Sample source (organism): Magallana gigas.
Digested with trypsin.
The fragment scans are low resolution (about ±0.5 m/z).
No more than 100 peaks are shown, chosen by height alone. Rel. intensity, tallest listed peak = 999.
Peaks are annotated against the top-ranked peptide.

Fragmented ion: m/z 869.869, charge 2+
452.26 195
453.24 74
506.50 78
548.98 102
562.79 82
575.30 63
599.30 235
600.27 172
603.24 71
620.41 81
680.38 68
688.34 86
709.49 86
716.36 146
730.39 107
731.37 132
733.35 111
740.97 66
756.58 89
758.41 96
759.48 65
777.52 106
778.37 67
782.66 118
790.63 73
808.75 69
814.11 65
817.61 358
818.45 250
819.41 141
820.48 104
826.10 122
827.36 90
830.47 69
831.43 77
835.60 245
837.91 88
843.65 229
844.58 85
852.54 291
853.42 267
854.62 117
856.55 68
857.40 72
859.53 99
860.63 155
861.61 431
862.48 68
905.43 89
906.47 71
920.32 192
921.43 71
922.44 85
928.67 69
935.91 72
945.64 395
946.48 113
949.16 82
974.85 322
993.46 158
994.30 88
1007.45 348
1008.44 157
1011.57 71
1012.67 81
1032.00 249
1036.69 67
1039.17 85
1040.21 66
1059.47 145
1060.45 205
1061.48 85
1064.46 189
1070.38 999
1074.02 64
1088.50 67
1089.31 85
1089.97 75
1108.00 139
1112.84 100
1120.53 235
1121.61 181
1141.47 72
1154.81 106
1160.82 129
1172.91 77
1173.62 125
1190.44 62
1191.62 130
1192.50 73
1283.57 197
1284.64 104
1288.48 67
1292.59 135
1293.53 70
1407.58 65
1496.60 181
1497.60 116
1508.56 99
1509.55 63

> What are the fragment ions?
mz,ion
945.64,y8
817.61,y7
599.30,y5
452.26,y4
1059.47,y9
1173.62,y10-NH3
946.48,y8 isotope
730.39,y6
777.52,y13 2+ or b8-NH3
905.43,b9-NH3
922.44,b9
453.24,y4 isotope
680.38,b7

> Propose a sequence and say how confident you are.
1) GGAFDTMNQSMFGYGR, probability 99%